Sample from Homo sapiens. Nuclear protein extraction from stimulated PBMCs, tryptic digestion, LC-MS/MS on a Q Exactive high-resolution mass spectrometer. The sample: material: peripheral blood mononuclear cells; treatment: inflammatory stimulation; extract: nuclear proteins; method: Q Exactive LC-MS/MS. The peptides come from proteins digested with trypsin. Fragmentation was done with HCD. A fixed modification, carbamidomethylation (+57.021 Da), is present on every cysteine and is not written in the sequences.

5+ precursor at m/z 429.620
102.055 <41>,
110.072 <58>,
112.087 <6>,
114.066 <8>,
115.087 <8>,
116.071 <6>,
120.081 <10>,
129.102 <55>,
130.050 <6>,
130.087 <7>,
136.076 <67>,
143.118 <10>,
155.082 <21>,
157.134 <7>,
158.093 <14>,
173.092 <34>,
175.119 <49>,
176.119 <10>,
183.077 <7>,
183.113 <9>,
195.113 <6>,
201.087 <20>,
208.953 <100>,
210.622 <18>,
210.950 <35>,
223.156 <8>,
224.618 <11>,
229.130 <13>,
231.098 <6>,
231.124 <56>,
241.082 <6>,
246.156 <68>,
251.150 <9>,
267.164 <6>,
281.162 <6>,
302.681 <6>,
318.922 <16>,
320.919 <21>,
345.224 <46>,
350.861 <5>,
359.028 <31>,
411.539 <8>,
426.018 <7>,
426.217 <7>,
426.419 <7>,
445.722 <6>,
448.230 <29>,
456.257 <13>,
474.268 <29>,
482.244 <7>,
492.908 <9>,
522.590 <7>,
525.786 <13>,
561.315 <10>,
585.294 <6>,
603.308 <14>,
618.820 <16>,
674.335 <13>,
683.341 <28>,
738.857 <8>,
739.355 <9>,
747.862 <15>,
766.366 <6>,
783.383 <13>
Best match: EAKHIAEEADRKYEEVAR
P(correct): 0.99
Formula: C91H146N28O32
Cleavages seen: 12 of 17
Precursor neutral mass: 2143.064 Da
Explained peaks: 102.06 [a1], 110.07 [imm. H], 112.09 [imm. R-NH3], 136.08 [imm. Y], 158.09 [y1-NH3], 173.09 [a2], 175.12 [y1], 183.08 [b2-H2O], 201.09 [b2], 223.16 [int HI-CO], 224.62 [b4-H2O²⁺], 229.13 [y2-NH3], 246.16 [y2], 251.15 [int HI], 281.16 [b5-H2O²⁺], 345.22 [y3], 350.86 [y8³⁺], 426.02 [prec-H2O⁵⁺], 426.22 [prec-NH3⁵⁺], 426.42 [prec-NH3⁵⁺ isotope], 445.72 [b8-H2O²⁺], 448.23 [b4-H2O], 456.26 [y4-H2O], 474.27 [y4], 522.59 [y13³⁺], 525.79 [y8²⁺], 561.32 [b5-H2O], 585.29 [y5-H2O], 603.31 [y5], 618.82 [y10²⁺], 674.34 [y11-H2O²⁺], 683.34 [y11²⁺], 738.86 [y12-H2O²⁺], 739.36 [y12-NH3²⁺], 747.86 [y12²⁺], 766.37 [y6], 783.38 [y13²⁺]